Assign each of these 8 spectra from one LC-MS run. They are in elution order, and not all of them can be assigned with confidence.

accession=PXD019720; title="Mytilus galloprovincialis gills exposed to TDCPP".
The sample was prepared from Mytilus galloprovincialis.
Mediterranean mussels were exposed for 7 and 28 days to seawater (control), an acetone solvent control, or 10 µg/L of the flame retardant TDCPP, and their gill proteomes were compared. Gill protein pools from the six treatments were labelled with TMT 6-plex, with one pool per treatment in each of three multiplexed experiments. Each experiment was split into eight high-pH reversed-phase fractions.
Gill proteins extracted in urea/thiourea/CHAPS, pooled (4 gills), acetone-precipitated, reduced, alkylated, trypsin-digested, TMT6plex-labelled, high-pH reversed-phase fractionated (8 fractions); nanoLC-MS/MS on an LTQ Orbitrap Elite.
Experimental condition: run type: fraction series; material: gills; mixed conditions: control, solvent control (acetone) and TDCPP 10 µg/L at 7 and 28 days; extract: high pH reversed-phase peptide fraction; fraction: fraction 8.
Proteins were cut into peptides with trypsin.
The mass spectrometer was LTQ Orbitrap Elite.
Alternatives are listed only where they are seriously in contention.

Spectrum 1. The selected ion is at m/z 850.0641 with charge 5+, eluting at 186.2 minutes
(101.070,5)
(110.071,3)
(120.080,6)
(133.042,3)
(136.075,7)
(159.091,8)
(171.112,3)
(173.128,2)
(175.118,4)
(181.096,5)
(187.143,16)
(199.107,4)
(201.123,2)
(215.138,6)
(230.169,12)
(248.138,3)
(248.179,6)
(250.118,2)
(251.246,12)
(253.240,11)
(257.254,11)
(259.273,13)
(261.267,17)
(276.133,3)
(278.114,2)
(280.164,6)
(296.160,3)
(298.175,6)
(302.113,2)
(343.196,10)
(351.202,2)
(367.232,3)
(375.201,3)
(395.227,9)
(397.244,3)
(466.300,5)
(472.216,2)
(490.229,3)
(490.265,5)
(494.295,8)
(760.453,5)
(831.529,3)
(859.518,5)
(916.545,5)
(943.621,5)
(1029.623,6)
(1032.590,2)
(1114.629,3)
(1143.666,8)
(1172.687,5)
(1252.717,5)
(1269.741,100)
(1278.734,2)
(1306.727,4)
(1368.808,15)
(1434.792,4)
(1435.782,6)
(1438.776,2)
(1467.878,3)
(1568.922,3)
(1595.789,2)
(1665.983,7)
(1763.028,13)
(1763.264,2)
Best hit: TIQFVDWC(cam)PTGFK(tmt)VGINYQPPTVVPGGDLAK(tmt)VQR, probability 0.90
Measured neutral mass: 4245.284 Da
Ions assigned:
| m/z | ion |
|---|---|
| 1269.741 | y10 |
| 187.143 | a2 |
| 1368.808 | y11 |
| 1763.028 | y15 |
| 230.169 | intact tag |
| 343.196 | b3 |
| 395.227 | int(PPTV) |
| 494.295 | int(PPTVV) |
| 159.091 | imm(W) |
| 136.075 | imm(Y) |
| 1665.983 | y14 |
| 120.080 | imm(F) |
| 280.164 | int(PTV-H2O) |
| 298.175 | int(PTV) |
| 215.138 | b2 |
| 101.070 | imm(Q) |
| 1172.687 | y9 |
| 943.621 | y6 |
| 1252.717 | y10-NH3 |
| 490.265 | b4 |
| 760.453 | int(PTGFK(tmt)) |
| 181.096 | int(PT-H2O) |
| 859.518 | int(PTGFK(tmt)V) |
| 175.118 | y1 |
| 199.107 | int(PT) |
| 248.138 | int(QF-CO) |
| 490.229 | int(QFVD) |
| 133.042 | imm(C(cam)) |
| 296.160 | int(PPT) |
| 276.133 | int(QF) |
| 1568.922 | y13 |
| 1467.878 | y12 |
| 171.112 | int(GI) |
| 375.201 | int(QFV) |
| 397.244 | int(PTVV) |
| 302.113 | int(DW) |
| 250.118 | int(NY-CO) |
| 201.123 | int(TV) |
| 173.128 | int(TV-CO) |
| 278.114 | int(NY) |

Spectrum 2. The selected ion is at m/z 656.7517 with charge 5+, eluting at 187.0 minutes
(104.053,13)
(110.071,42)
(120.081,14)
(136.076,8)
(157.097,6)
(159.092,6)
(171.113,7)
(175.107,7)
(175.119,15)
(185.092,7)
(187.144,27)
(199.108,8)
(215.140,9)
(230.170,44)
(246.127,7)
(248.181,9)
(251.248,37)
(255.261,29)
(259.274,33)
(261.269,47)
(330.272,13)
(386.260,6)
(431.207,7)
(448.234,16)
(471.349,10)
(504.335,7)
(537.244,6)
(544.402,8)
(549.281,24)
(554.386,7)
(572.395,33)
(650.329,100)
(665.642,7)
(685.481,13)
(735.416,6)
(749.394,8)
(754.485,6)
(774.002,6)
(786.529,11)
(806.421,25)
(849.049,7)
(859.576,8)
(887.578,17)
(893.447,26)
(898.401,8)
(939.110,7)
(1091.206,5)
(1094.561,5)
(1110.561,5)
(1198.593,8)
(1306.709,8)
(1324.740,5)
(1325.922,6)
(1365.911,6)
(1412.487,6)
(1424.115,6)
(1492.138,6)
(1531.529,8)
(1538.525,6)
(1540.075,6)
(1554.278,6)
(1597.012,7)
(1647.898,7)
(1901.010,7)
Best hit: TLK(tmt)LTTPTYGDLNHLVSATMSGVTTC(cam)LR, probability 0.90
Measured neutral mass: 3278.722 Da
Ions assigned:
| m/z | ion |
|---|---|
| 650.329 | y5 |
| 230.170 | intact tag |
| 110.071 | imm(H) |
| 572.395 | b3 |
| 187.144 | a2 |
| 893.447 | y8 |
| 806.421 | y7 |
| 549.281 | y4 |
| 887.578 | b6 |
| 448.234 | y3 |
| 175.119 | y1 |
| 104.053 | imm(M) |
| 685.481 | b4 |
| 786.529 | b5 |
| 471.349 | int(LK(tmt)) |
| 215.140 | b2 |
| 199.108 | int(TP) |
| 859.576 | a6 |
| 749.394 | y6 |
| 1306.709 | b23-H2O++ |
| 136.076 | imm(Y) |
| 544.402 | a3 |
| 554.386 | b3-H2O |
| 1647.898 | b13 |
| 431.207 | y3-NH3 |
| 171.113 | int(TP-CO) |
| 157.097 | int(GV) |

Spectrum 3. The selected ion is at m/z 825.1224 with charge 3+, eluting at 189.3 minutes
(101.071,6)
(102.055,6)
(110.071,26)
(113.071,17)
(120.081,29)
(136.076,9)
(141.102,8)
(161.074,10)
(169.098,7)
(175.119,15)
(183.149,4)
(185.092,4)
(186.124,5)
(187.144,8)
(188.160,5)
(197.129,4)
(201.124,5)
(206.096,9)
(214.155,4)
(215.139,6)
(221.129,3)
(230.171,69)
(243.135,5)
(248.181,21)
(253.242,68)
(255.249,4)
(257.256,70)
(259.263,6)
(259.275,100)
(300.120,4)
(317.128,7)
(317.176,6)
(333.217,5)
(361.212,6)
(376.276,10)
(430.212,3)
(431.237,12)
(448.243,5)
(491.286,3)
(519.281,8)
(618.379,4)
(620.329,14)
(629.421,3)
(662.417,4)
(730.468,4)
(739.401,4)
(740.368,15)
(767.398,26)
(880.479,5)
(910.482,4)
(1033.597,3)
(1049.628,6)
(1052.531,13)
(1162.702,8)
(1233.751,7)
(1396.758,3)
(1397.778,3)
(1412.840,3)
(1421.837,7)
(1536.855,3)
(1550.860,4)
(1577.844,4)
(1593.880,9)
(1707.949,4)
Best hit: (tmt)-MSATFIGN(deam)STAIQELFK(tmt)R, probability 0.50 / (tmt)-MSATFIGN(deam)STAIQEIFK(tmt)R, probability 0.50
Measured neutral mass: 2472.345 Da
Ions assigned for the leading candidate:
| m/z | ion |
|---|---|
| 230.171 | intact tag |
| 120.081 | imm(F) |
| 767.398 | b5 |
| 175.119 | y1 |
| 620.329 | b4 |
| 1052.531 | b8 |
| 1593.880 | y12 |
| 519.281 | b3 |
| 1421.837 | y10 |
| 1233.751 | y8 |
| 101.071 | imm(Q) |
| 1049.628 | y6 |
| 361.212 | b1 |
| 102.055 | imm(E) |
| 880.479 | b6 |
| 448.243 | b2 |
| 333.217 | a1 |
| 739.401 | a5 |
| 662.417 | y3-NH3 |
| 1536.855 | y11 |
| 491.286 | a3 |

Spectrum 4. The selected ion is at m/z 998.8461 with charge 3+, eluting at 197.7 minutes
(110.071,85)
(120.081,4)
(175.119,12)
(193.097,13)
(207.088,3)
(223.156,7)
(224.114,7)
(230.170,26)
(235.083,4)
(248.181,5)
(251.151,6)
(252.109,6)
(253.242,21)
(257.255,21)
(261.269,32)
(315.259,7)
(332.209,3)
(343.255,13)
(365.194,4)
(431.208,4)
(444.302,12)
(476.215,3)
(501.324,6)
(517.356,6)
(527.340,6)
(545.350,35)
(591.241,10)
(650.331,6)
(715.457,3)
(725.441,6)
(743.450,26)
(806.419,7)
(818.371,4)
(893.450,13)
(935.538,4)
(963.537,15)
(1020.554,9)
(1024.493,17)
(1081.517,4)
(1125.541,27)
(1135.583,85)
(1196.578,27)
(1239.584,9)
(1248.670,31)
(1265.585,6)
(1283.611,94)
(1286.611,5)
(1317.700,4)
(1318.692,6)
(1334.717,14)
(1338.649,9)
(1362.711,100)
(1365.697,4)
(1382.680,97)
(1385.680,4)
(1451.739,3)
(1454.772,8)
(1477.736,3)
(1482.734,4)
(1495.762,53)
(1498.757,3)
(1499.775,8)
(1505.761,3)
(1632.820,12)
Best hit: (tmt)-LTTPTYGD(cam)LNHLVSATMSGVTTC(cam)LR, probability 0.60 / something unlisted, probability 0.40
Measured neutral mass: 2993.516 Da
Ions assigned:
| m/z | ion |
|---|---|
| 1362.711 | b10 |
| 1382.680 | y13 |
| 1283.611 | y12 |
| 110.071 | imm(H) |
| 1135.583 | b8 |
| 1495.762 | y14 |
| 545.350 | b3 |
| 1248.670 | b9 |
| 1196.578 | y11 |
| 1125.541 | y10 |
| 230.170 | intact tag |
| 743.450 | b5 |
| 1024.493 | y9 |
| 963.537 | b7 |
| 1334.717 | a10 |
| 893.450 | y8 |
| 343.255 | b1 |
| 175.119 | y1 |
| 444.302 | b2 |
| 1632.820 | y15 |
| 591.241 | int(PTYGD(cam)) |
| 1499.775 | b11 |
| 223.156 | int(HL-CO) |
| 806.419 | y7 |
| 315.259 | a1 |
| 224.114 | int(NH-CO) |
| 725.441 | b5-H2O |
| 650.331 | y5 |
| 251.151 | int(HL) |
| 517.356 | a3 |
| 252.109 | int(NH) |
| 527.340 | b3-H2O |
| 1482.734 | b11-NH3 |
| 935.538 | a7 |
| 431.208 | y3-NH3 |
| 365.194 | int(LNH) |
| 715.457 | a5 |
| 476.215 | int(TTC(cam)L) |

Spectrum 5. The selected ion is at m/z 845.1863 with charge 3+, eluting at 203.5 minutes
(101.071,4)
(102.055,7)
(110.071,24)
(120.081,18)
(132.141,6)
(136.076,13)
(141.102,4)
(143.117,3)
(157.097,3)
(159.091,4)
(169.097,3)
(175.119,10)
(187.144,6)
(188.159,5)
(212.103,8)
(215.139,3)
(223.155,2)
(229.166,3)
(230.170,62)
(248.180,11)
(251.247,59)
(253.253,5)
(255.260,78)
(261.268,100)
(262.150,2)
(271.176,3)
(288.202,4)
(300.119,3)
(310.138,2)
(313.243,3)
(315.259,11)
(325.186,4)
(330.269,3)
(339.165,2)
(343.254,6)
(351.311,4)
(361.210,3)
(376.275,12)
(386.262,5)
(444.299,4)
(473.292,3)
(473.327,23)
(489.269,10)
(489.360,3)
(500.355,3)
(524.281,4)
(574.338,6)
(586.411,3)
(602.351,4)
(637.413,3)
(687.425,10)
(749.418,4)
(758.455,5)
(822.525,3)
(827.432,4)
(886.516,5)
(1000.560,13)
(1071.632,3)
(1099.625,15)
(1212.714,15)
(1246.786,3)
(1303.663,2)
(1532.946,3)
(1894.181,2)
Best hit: (tmt)-SGVTIAQGGVLPNIQAVLLPK(tmt), probability 0.99
Measured neutral mass: 2532.537 Da
Ions assigned:
| m/z | ion |
|---|---|
| 230.170 | intact tag |
| 473.327 | y2 |
| 1212.714 | b11 |
| 1099.625 | b10 |
| 1000.560 | b9 |
| 376.275 | y1 |
| 687.425 | b5 |
| 574.338 | b4 |
| 758.455 | b6 |
| 886.516 | b7 |
| 101.071 | imm(Q) |
| 1071.632 | a10 |
| 586.411 | y3 |
| 473.292 | b3 |

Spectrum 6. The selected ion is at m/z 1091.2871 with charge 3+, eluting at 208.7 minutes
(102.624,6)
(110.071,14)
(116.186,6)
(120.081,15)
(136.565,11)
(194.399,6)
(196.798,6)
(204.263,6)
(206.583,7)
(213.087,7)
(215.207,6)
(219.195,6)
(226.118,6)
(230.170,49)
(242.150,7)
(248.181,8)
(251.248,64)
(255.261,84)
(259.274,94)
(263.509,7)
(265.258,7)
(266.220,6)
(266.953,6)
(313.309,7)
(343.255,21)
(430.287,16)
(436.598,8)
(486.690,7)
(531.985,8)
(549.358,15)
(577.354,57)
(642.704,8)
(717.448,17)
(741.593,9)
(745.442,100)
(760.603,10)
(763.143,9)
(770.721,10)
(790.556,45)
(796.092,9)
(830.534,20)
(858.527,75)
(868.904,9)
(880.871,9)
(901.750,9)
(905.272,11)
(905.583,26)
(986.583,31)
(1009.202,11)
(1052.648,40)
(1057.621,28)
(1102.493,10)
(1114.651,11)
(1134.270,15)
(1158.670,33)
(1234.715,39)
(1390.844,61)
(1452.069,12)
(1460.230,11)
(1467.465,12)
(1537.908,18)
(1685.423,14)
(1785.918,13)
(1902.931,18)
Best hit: (tmt)-ISFPAIQATPSFSSAFPQIFN(deam)GK(tmt)K(tmt), probability 0.90
Measured neutral mass: 3270.839 Da
Ions assigned:
| m/z | ion |
|---|---|
| 745.442 | b5 |
| 858.527 | b6 |
| 1390.844 | y8 |
| 577.354 | b3 |
| 230.170 | intact tag |
| 790.556 | y3 |
| 1052.648 | y5 |
| 1158.670 | b9 |
| 986.583 | b7 |
| 1057.621 | b8 |
| 905.583 | y4 |
| 343.255 | b1 |
| 830.534 | a6 |
| 1537.908 | y9 |
| 717.448 | a5 |
| 430.287 | b2 |
| 549.358 | a3 |
| 120.081 | imm(F) |
| 242.150 | int(IQ) |
| 226.118 | int(PQ) |

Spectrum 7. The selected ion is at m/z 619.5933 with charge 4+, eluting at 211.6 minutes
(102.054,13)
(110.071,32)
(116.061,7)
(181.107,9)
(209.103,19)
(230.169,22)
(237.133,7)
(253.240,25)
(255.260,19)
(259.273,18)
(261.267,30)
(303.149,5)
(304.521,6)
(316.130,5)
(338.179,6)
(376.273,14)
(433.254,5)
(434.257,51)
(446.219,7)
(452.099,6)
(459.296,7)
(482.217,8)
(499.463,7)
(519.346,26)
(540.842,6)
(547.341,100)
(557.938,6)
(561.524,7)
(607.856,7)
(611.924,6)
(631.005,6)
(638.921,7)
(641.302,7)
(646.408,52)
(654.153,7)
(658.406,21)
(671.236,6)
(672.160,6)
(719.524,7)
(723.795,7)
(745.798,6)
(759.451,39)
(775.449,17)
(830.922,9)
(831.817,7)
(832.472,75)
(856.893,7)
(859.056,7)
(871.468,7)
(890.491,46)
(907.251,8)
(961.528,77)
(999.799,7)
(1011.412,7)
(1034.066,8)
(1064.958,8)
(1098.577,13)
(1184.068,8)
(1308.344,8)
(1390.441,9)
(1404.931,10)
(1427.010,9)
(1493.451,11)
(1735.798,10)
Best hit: (tmt)-FGIVEGLMTTVHAMTAT(-h2o)QK(tmt), probability 0.80 / (tmt)-FGIVEGLMTTVHAMT(-h2o)ATQK(tmt), probability 0.05 / something unlisted, probability 0.15
Measured neutral mass: 2474.344 Da
Ions assigned for the leading candidate:
| m/z | ion |
|---|---|
| 547.341 | b3 |
| 961.528 | y7 |
| 832.472 | b6 |
| 646.408 | b4 |
| 434.257 | b2 |
| 890.491 | y6 |
| 759.451 | y5 |
| 110.071 | imm(H) |
| 519.346 | a3 |
| 230.169 | intact tag |
| 658.406 | y4 |
| 209.103 | int(HA) |
| 775.449 | b5 |
| 376.273 | y1 |
| 1098.577 | y8 |
| 102.054 | imm(E) |
| 181.107 | int(HA-CO) |
| 237.133 | int(VH) |
| 338.179 | int(TVH) |

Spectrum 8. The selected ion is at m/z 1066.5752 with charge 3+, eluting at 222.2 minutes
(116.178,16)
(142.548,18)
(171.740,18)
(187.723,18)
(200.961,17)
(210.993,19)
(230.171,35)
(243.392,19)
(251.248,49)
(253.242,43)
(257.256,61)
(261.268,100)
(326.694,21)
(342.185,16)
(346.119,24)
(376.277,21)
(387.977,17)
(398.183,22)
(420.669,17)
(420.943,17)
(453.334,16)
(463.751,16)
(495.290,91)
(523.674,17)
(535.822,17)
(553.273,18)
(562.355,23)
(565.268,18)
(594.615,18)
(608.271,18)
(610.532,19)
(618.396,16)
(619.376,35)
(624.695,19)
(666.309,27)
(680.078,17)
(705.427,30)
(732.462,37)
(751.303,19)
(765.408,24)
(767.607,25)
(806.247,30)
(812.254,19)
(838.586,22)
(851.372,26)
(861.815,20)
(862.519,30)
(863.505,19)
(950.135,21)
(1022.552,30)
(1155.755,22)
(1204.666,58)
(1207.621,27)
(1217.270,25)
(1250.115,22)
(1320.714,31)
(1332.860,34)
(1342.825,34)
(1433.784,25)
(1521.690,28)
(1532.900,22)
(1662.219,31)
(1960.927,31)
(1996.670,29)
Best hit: (tmt)-HQPIGVC(cam)GQIIPWNYPLMMIGWK(tmt) selected as M+1, probability 0.55 / (tmt)-HQPIGVC(cam)GQ(deam)IIPWNYPLMMIGWK(tmt), probability 0.30
Measured neutral mass: 3196.704 Da (M+1 peak)
Ions assigned for the leading candidate:
| m/z | ion |
|---|---|
| 495.290 | b2 |
| 1204.666 | y8 |
| 732.462 | y4 |
| 230.171 | intact tag |
| 619.376 | y3 |
| 705.427 | b4 |
| 562.355 | y2 |
| 376.277 | y1 |
| 863.505 | y5 |